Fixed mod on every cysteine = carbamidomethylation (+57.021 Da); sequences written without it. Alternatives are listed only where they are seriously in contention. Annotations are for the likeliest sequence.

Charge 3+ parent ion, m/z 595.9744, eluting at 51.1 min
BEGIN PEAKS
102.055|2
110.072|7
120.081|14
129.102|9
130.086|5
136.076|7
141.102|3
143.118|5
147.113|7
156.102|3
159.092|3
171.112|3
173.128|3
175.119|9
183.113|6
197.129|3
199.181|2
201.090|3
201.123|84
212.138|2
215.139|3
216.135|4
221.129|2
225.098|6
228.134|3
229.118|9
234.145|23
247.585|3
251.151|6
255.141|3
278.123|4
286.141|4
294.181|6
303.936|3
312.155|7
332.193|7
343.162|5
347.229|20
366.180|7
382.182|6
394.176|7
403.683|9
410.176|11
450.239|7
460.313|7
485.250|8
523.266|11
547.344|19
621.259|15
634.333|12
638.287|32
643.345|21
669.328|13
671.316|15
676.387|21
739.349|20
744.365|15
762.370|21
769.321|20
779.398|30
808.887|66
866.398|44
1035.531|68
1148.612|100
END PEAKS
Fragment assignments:
102.055,imm E
110.072,imm H
129.102,y1-H2O
130.086,y1-NH3
147.113,y1
201.123,a2
216.135,y2-H2O
225.098,int(SH)
228.134,int(LN)
229.118,b2
234.145,y2
251.151,int(HL)
343.162,b3
347.229,y3
410.176,int(NASH)
460.313,y4
547.344,y5
621.259,b6-NH3
634.333,y11-H2O(2+)
638.287,b6
643.345,y11(2+)
676.387,y6
779.398,y14(2+)
866.398,b8
1035.531,y9
1148.612,y10
Proposed peptide: DLNASHLDMLESILSK
Certainty: very strong
PTMs: none; Formula: C76H128N20O27S; Precursor error: +2.0 ppm; Share of listed intensity explained: 63%; Observed mass: 1784.901 Da; Order not shown by the fragments: D1-L2, A4-S5, M9-L10

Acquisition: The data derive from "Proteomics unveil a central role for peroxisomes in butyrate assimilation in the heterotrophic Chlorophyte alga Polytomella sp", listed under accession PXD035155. Source organism: Polytomella sp. SAG 198.80. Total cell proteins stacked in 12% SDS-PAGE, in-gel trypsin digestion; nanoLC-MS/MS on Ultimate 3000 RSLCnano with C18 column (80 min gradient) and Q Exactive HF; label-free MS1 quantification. Sample conditions: strain: SAG 198.80; material: cells; medium: HBP medium with butyrate (1 gC/L); time: exponential growth phase. Protease for the digest: trypsin. MS/MS acquired on Q Exactive HF.